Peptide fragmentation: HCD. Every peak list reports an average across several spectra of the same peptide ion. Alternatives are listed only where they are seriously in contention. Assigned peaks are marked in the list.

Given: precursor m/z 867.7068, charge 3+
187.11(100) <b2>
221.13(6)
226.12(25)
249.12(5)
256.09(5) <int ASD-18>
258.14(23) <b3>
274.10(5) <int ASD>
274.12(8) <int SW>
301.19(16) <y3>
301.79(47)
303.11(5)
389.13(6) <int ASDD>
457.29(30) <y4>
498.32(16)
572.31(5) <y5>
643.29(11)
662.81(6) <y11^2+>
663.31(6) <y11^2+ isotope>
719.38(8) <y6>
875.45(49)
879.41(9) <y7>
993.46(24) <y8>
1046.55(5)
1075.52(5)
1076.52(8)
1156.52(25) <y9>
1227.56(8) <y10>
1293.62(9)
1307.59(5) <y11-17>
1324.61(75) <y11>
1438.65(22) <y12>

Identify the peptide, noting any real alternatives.
1. SVASDDSNNSWNPAYNC(+57.02)FDRPGK: 99%

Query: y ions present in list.
y3, y4, y5, y6, y7, y8, y9, y10, y11 and y12.

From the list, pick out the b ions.
b2 and b3.

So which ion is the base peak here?
m/z 187.11, ion b2, the first 2 residues (SV), charge 1+.

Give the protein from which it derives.
Probable cyclic di-GMP phosphodiesterase PdeI (pdeI, P75800), residues 150 to 172.